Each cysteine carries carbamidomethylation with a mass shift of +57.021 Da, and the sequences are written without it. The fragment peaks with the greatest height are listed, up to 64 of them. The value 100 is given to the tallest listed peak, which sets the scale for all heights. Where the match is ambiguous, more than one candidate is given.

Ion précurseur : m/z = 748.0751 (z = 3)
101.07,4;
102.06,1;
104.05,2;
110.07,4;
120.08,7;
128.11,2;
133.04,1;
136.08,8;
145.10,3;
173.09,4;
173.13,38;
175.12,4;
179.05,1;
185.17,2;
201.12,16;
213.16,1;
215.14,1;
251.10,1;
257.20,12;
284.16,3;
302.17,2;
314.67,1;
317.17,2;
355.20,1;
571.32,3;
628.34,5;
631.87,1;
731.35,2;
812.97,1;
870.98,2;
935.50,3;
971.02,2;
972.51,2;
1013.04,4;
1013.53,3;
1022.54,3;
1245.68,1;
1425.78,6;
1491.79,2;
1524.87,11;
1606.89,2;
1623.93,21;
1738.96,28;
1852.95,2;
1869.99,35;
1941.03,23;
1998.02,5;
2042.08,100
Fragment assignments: 101.07 imm Q, 104.05 imm M, 136.08 imm Y, 145.10 TA-CO internal, 173.09 TA internal, 173.13 a2, 201.12 b2, 215.14 TL internal, 284.16 b3-H2O, 302.17 b3, 355.20 b4-H2O, 631.87 y11^2, 935.50 y16^2, 971.02 y17^2, 1013.04 y18-NH3^2, 1524.87 y13, 1606.89 y14-NH3, 1623.93 y14, 1738.96 y15, 1869.99 y16, 1941.03 y17, 2042.08 y18
Peptide: TVTAMDVVYALKRQGRTLYG (confidence 90%)
Modified residues: none; Precursor mass error: +4.2 ppm; Precursor neutral mass: 2241.203 Da

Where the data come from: Species sampled: Mus musculus. Sample conditions: extract: 80% acetonitrile supernatant, HLB solid phase extraction, reduced and alkylated peptides. These peptides were analyzed without prior protease digestion. Data were collected on Q Exactive.